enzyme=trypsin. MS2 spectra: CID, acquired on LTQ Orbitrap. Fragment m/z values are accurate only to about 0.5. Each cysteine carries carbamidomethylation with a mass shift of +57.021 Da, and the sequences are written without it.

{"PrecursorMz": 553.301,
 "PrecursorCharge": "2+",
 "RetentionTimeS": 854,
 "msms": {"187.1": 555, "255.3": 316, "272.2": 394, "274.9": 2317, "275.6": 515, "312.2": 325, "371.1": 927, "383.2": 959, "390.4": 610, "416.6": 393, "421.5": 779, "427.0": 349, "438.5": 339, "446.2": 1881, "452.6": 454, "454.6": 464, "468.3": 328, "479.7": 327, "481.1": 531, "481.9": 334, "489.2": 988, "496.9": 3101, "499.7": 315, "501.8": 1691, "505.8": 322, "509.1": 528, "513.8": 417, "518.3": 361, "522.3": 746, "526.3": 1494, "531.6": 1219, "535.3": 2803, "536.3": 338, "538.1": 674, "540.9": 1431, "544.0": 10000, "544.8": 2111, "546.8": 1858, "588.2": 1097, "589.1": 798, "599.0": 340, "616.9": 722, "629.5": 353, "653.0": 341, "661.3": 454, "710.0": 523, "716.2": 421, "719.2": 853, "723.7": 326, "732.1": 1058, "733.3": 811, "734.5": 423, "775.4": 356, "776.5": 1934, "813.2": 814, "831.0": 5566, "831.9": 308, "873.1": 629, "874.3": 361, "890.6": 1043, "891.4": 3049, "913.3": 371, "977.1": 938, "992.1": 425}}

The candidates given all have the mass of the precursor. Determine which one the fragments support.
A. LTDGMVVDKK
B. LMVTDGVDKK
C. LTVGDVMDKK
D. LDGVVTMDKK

Answer: A
The counts of b and y ions that match are 14 for A, 10 for B, 9 for C and 7 for D.

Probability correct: 0.99
Identified fragments:
274.9: y2
489.2: y4
588.2: y5
719.2: y6
776.5: y7
891.4: y8
446.2: y8^2
496.9: y9^2
518.3: b5
716.2: b7
831.0: b8
312.2: b3-H2O
813.2: b8-H2O
187.1: a2
544.0: p-H2O^2
831.9: b8 M+1